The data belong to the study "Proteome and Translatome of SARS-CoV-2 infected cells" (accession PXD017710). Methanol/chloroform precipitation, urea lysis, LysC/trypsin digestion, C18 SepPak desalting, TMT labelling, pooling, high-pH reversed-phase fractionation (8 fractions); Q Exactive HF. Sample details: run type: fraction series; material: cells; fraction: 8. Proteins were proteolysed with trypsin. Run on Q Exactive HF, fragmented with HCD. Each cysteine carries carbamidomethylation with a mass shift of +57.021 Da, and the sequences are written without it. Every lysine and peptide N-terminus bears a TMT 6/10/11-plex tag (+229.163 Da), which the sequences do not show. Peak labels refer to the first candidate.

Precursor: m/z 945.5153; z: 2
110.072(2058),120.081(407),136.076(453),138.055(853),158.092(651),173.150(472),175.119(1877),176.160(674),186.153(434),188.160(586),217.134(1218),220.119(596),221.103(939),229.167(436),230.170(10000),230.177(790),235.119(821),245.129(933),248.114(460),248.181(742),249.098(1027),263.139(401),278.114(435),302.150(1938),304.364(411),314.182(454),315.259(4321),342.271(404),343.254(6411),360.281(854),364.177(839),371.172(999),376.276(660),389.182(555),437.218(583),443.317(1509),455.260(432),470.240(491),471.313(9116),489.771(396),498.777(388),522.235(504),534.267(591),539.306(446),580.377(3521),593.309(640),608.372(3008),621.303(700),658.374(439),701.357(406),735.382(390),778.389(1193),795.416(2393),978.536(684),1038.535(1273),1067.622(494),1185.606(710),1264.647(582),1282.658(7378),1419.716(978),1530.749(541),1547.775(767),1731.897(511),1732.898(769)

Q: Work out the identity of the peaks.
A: 110.072 imm. H; 120.081 imm. F; 136.076 imm. Y; 158.092 y(1)-17; 175.119 y(1); 217.134 internal PF-28; 230.170 cleaved tag; 235.119 internal HP; 245.129 internal PF; 278.114 internal GYG; 302.150 internal PFG; 314.182 y(3)-17; 315.259 a(1); 343.254 b(1); 389.182 internal PFGS; 443.317 a(2); 471.313 b(2); 489.771 b(7)-18^2; 498.777 b(7)^2; 522.235 internal PFGYG; 534.267 y(5)-17; 539.306 b(8)-18^2; 580.377 a(3); 593.309 y(11)^2; 608.372 b(3); 621.303 internal PFGYGV; 701.357 y(13)-18^2; 778.389 y(7)-17; 795.416 y(7); 978.536 b(7)-18; 1038.535 y(10); 1185.606 y(11); 1264.647 y(12)-18; 1282.658 y(12); 1419.716 y(13); 1530.749 y(14)-17; 1547.775 y(14)

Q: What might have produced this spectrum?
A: IQHPFGSVPFGYGVR (0.99)